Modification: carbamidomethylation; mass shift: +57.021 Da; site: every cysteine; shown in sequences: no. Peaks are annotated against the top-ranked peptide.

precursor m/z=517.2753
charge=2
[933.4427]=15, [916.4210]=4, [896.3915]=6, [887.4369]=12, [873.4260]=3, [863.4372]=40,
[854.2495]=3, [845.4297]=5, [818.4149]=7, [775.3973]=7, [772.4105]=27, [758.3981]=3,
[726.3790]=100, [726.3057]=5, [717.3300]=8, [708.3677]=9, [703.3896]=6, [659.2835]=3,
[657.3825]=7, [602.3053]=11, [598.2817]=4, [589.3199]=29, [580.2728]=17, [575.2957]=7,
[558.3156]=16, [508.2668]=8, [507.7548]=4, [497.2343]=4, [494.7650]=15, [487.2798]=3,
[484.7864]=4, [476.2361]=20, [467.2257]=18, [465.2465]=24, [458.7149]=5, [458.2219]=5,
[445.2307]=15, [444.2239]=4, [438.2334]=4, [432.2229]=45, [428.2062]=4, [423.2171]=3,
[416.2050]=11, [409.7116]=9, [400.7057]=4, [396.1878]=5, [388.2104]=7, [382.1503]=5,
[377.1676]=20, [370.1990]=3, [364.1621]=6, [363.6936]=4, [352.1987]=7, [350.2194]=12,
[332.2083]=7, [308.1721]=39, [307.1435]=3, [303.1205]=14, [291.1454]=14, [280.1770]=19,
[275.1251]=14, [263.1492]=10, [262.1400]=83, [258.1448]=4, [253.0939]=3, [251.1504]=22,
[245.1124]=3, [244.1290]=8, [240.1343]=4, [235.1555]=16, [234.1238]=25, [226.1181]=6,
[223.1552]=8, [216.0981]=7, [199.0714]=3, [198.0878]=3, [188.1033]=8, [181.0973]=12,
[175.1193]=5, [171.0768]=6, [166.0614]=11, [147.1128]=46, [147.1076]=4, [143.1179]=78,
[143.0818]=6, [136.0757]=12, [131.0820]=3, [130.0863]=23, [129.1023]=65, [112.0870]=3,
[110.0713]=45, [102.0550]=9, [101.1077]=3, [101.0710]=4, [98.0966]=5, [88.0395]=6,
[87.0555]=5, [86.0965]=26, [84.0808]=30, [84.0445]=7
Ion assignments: -
Ranking: no reliable match

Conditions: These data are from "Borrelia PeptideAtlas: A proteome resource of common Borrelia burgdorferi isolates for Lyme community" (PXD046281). The biological material was derived from Borreliella burgdorferi. Sample conditions: run type: fraction series; strain: B31-5A4; extract: total proteome, high pH reversed-phase fractionation; fraction: fraction 10.